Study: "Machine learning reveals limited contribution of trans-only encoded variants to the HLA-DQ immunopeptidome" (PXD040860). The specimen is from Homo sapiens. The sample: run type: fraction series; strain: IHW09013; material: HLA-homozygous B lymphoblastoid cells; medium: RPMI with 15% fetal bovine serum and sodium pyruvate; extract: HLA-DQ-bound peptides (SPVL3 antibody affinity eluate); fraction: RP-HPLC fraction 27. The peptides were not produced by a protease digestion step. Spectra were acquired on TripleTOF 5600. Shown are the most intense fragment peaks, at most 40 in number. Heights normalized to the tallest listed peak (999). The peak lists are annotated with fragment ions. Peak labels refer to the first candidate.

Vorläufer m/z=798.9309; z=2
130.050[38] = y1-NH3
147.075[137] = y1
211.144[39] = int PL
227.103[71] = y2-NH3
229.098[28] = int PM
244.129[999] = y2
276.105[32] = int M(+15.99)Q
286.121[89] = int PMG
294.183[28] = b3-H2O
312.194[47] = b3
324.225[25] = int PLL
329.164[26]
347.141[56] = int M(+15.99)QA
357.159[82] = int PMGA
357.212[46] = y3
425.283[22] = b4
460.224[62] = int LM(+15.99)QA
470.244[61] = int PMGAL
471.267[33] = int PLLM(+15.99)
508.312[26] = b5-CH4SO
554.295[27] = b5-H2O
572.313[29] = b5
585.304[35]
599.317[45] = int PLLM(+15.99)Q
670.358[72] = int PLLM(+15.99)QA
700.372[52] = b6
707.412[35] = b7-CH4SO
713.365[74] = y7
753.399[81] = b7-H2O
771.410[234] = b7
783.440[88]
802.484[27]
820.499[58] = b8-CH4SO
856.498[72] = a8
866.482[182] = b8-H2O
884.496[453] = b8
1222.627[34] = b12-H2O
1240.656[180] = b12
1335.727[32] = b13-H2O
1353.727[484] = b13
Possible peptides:
1. TPLLM(+15.99)QALPMGALPQ, 99%
Formula: C71H121N17O20S2
Theoretical neutral mass: 1595.8415 Da
Share of listed intensity explained: 96%
Cleavages seen: 9 of 14
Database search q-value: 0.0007
Protein match: HLA class II histocompatibility antigen gamma chain (CD74, P04233)
Organism: Homo sapiens
Order taken from the database: T1-L3, P9-A12